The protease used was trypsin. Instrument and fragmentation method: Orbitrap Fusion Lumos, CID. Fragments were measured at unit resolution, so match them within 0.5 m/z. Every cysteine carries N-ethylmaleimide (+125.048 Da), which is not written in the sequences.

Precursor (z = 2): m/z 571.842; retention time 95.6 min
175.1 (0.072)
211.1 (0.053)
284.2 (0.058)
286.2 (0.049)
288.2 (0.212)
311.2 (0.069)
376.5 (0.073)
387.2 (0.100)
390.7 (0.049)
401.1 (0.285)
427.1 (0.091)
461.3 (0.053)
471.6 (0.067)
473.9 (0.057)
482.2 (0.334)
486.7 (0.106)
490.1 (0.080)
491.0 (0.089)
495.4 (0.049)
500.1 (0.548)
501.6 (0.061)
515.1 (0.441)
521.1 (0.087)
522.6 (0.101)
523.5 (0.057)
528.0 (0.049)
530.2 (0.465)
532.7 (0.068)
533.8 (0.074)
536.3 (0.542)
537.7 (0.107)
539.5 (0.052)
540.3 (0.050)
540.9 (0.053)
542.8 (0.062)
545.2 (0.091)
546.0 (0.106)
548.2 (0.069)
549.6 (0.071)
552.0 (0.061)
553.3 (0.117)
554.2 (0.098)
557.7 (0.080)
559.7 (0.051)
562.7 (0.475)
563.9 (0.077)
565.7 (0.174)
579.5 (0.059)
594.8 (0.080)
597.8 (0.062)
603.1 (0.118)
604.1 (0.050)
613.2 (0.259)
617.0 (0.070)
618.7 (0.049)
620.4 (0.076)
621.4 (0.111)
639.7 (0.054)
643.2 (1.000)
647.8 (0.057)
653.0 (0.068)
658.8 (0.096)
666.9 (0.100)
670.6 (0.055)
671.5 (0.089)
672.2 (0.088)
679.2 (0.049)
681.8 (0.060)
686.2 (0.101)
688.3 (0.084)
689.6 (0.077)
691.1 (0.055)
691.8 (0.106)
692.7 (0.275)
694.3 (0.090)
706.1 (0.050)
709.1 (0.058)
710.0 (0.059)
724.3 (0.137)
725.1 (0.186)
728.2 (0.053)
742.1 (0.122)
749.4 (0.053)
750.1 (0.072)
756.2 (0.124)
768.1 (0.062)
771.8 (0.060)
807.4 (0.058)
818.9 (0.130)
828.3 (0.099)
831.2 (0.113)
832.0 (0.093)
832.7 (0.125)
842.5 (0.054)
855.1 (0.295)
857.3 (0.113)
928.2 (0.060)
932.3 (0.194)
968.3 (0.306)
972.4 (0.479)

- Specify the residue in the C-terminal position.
  R = arginine.

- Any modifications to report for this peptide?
  No, nothing to report.

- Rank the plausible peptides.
  AVDTLLEIIR (firm)

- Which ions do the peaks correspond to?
    401.1 y3
  530.2 y4
  643.2 y5
  756.2 y6
  857.3 y7
  972.4 y8
  486.7 y8(2+)
  536.3 y9(2+)
  500.1 b5
  613.2 b6
  742.1 b7
  968.3 b9
  724.3 b7-H2O
  562.7 p-H2O(2+)

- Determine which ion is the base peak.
  The m/z 643.2 peak is y5, meaning the last 5 residues (LEIIR), charge 1+.

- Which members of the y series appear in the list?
  y3, y4, y5, y6, y7, y8 and y9.

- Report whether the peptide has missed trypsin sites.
  Zero.

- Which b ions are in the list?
  b5, b6, b7 and b9.